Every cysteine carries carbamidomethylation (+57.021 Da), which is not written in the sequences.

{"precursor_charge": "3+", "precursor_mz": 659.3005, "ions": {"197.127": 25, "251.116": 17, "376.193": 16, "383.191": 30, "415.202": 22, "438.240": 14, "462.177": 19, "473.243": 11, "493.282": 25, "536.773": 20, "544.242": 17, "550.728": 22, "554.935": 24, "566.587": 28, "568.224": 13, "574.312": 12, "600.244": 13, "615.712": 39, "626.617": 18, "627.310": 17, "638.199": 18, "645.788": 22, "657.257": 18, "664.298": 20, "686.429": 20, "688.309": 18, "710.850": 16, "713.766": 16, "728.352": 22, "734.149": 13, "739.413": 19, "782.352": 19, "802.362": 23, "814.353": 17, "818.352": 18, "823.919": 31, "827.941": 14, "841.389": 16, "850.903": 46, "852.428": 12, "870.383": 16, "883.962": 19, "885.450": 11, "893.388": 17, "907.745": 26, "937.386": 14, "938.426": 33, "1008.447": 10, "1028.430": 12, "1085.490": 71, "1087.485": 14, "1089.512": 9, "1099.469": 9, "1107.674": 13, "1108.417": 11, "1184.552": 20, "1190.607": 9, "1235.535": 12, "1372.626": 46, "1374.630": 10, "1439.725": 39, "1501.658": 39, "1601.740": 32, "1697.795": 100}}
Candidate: FMPVEGMVFCSVECKR
Confidence: probable
Calculated monoisotopic mass: 1974.8824 Da
Mass error: -1.4 ppm
Explained intensity: 26%
Protein: Testin (Tes, P47226)
Species: Mus musculus
Measured neutral mass: 1974.880 Da
Marked peaks: y7 at 938.426; y8 at 1085.490; y9 at 1184.552; y11 at 1372.626; y12 at 1501.658; y14 at 1697.795; a2 at 251.116; int PVEG at 383.191

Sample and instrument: The sample was taken from Mus musculus. Experimental condition: material: sperm from caudal epididymis; time: 8 weeks old; multiplexed genotypes: Tmem232 knockout and wild type. For digestion, trypsin was used. MS instrument: timsTOF Pro. Fragment peaks have been charge-reduced to 1+ wherever their charge could be determined.